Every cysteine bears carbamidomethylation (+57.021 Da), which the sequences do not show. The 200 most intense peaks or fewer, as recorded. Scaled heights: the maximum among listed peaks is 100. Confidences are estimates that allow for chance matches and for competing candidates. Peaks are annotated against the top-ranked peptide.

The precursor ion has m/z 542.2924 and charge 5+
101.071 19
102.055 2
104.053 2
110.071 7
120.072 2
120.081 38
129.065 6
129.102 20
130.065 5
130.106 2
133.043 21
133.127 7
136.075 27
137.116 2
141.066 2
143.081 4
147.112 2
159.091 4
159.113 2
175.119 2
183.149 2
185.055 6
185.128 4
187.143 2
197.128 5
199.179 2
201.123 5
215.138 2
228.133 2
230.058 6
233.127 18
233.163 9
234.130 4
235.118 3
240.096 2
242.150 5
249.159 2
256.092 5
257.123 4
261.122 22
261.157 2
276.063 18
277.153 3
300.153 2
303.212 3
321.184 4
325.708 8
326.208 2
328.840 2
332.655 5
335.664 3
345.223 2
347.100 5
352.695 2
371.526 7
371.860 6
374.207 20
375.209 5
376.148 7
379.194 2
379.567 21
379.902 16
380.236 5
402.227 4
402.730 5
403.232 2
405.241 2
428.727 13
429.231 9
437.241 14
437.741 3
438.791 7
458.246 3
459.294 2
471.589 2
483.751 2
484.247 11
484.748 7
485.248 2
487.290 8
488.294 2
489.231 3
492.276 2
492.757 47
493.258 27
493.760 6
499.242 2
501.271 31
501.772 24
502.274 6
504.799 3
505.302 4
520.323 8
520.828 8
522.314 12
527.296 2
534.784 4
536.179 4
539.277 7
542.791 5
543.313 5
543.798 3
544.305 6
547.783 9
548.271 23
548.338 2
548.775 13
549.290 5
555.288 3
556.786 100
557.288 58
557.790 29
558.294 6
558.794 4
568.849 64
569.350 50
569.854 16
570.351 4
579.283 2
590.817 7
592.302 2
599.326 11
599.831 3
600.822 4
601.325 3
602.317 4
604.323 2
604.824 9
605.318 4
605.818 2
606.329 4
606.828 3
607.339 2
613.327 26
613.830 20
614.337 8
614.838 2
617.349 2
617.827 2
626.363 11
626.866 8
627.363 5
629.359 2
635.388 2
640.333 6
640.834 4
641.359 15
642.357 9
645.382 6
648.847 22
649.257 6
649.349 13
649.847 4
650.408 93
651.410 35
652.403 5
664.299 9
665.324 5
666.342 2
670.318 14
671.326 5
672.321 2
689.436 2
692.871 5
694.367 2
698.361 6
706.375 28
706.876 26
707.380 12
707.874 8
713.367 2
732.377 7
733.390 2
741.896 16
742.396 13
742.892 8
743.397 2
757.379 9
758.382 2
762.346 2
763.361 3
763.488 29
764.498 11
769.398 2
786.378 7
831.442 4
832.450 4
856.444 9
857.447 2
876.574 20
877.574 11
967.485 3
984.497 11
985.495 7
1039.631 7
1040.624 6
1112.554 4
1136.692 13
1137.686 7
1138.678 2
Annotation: 147.112 = y1; 303.212 = y2; 650.408 = y5; 325.708 = y5^2+; 763.488 = y6; 876.574 = y7; 438.791 = y7^2+; 1039.631 = y8; 520.323 = y8^2+; 1136.692 = y9; 568.849 = y9^2+; 379.567 = y9^3+; 626.363 = y10^2+; 706.375 = y11^2+; 741.896 = y12^2+; 757.379 = b6; 379.194 = b6^2+; 856.444 = b7; 428.727 = b7^2+; 984.497 = b8; 492.757 = b8^2+; 328.840 = b8^3+; 1112.554 = b9; 556.786 = b9^2+; 371.526 = b9^3+; 613.327 = b10^2+; 648.847 = b11^2+; 786.378 = b13^2+; 129.102 = y1-H2O; 617.349 = y10-H2O^2+; 733.390 = y12-NH3^2+; 967.485 = b8-NH3; 483.751 = b8-H2O^2+; 484.247 = b8-NH3^2+; 547.783 = b9-H2O^2+; 548.271 = b9-NH3^2+; 604.323 = b10-H2O^2+; 640.333 = b11-NH3^2+; 185.128 = int. LA; 228.133 = int. VQ; 233.127 = int. PY-CO; 235.118 = int. PH; 242.150 = int. QL; 249.159 = int. YL-CO; 257.123 = int. QQ; 261.122 = int. PY; 276.063 = int. CD; 277.153 = int. YL; 347.100 = int. ACD; 374.207 = int. PYL; 376.148 = int. DPY; 487.290 = int. PYLL; 489.231 = int. DPYL; 536.179 = int. CDPY; 101.071 = imm. Q; 102.055 = imm. E; 110.071 = imm. H; 133.043 = imm. C(cam); 136.075 = imm. Y; 130.106 = y1-H2O isotope; 234.130 = int. PY-CO isotope; 326.208 = y5^2+ isotope; 371.860 = b9^3+ isotope; 375.209 = int. PYL isotope; 379.902 = y9^3+ isotope; 380.236 = y9^3+ 2nd isotope; 429.231 = b7^2+ isotope; 484.748 = b8-NH3^2+ isotope; 485.248 = b8-NH3^2+ 2nd isotope; 488.294 = int. PYLL isotope; 493.258 = b8^2+ isotope; 493.760 = b8^2+ 2nd isotope; 520.828 = y8^2+ isotope; 548.775 = b9-NH3^2+ isotope; 557.288 = b9^2+ isotope; 557.790 = b9^2+ 2nd isotope; 558.294 = b9^2+ 3rd isotope; 569.350 = y9^2+ isotope; 569.854 = y9^2+ 2nd isotope; 570.351 = y9^2+ 3rd isotope; 613.830 = b10^2+ isotope; 614.337 = b10^2+ 2nd isotope; 614.838 = b10^2+ 3rd isotope; 626.866 = y10^2+ isotope; 627.363 = y10^2+ 2nd isotope; 640.834 = b11-NH3^2+ isotope; 649.349 = b11^2+ isotope; 649.847 = b11^2+ 2nd isotope; 651.410 = y5 isotope; 706.876 = y11^2+ isotope; 707.380 = y11^2+ 2nd isotope; 742.396 = y12^2+ isotope; 742.892 = y12^2+ 2nd isotope; 743.397 = y12^2+ 3rd isotope; 758.382 = b6 isotope; 764.498 = y6 isotope; 857.447 = b7 isotope; 877.574 = y7 isotope; 985.495 = b8 isotope; 1137.686 = y9 isotope
Top candidate: KEDRIDVQQLACDPYLLPHIRK - high
Modifications: only the fixed ones
Formula: C119H195N35O35S
Monoisotopic mass: 2706.4276 Da
Error: -0.7 ppm
Share of listed intensity explained: 73%
Protein match: Serine/threonine-protein kinase tousled-like 2 (TLK2, Q86UE8)
Species: Homo sapiens

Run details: Sample source (organism): Homo sapiens. Sample conditions: extract: whole proteome; method: triplex SILAC (light/medium/heavy), basic reversed-phase fractionation, Q Exactive; silac mix: light lenalidomide 1 uM, medium lenalidomide 10 uM, heavy DMSO; fraction: 13. Digestion enzyme: trypsin. Fragmentation was carried out by HCD.